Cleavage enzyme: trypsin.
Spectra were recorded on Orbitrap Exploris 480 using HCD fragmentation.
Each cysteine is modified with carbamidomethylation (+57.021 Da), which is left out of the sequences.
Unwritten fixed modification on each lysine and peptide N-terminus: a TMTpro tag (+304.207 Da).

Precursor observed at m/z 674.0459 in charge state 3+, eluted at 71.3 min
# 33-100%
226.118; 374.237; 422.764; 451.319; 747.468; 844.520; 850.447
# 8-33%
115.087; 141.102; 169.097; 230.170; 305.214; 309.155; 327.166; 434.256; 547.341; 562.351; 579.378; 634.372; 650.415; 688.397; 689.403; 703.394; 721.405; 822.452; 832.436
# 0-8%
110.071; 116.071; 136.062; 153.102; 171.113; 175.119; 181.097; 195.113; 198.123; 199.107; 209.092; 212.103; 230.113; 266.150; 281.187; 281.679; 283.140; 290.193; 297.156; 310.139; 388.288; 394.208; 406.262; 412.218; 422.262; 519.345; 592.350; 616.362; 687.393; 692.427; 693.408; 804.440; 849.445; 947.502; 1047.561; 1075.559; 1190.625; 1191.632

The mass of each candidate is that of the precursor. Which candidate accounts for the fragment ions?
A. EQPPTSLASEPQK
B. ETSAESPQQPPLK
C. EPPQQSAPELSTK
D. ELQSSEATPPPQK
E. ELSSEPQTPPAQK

E, namely ELSSEPQTPPAQK.

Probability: 99%
Assigned peaks: {"422.764": "y5(2+)", "850.447": "b5", "747.468": "y4", "844.520": "y5", "226.118": "int PQ", "451.319": "y1", "374.237": "y4(2+)", "434.256": "b1", "650.415": "y3", "579.378": "y2", "721.405": "b4", "634.372": "b3", "547.341": "b2", "822.452": "a5", "832.436": "b5-H2O", "703.394": "b4-H2O", "305.214": "tag ion", "327.166": "int PQT", "169.097": "int PA", "141.102": "int PA-CO", "309.155": "int PQT-H2O", "562.351": "y2-NH3", "616.362": "b3-H2O", "1075.559": "b7", "394.208": "int PPAQ", "171.113": "int TP-CO", "198.123": "int PQ-CO", "195.113": "int PP", "266.150": "int PPA", "693.408": "a4", "297.156": "int PAQ", "406.262": "a1", "212.103": "int QT-H2O", "519.345": "a2", "1047.561": "a7", "230.113": "int QT", "199.107": "int TP", "281.679": "y2-NH3(2+)", "947.502": "b6", "181.097": "int TP-H2O", "290.193": "y2(2+)"}